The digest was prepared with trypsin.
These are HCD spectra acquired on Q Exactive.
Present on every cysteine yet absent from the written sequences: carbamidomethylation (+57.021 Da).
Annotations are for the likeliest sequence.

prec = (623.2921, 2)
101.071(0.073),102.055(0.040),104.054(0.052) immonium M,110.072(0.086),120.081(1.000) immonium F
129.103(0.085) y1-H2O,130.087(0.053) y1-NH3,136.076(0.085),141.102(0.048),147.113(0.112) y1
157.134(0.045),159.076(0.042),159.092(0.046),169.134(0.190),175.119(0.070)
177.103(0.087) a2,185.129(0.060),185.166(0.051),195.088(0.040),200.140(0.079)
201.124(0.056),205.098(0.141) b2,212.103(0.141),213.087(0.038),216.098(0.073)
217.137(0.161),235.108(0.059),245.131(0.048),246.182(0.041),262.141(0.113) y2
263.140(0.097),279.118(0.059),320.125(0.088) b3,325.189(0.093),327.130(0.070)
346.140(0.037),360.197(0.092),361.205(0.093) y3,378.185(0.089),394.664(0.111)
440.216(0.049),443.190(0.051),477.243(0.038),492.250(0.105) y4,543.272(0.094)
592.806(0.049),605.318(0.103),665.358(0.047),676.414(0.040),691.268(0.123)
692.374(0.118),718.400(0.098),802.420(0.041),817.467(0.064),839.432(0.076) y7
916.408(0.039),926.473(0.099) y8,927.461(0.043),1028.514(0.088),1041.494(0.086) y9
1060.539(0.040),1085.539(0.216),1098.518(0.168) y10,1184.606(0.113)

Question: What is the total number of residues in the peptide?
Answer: The peptide has 11 residues.

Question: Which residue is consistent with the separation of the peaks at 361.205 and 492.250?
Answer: gap=131.045; residue=methionine (M); residue mass=131.040

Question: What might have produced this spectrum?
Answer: FGDSFSLMVDK
Assignment confidence: 99%

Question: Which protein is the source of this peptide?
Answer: Aprataxin and PNKP like factor (APLF, A0A8V0Z417, Gallus gallus), residues 120 to 130.

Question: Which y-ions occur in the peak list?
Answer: y1, y2, y3, y4, y7, y8, y9 and y10.

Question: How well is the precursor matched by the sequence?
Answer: The m/z calculates to 623.2946, so the error is -4.1 ppm.

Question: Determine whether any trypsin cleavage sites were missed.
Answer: Missed sites: 0.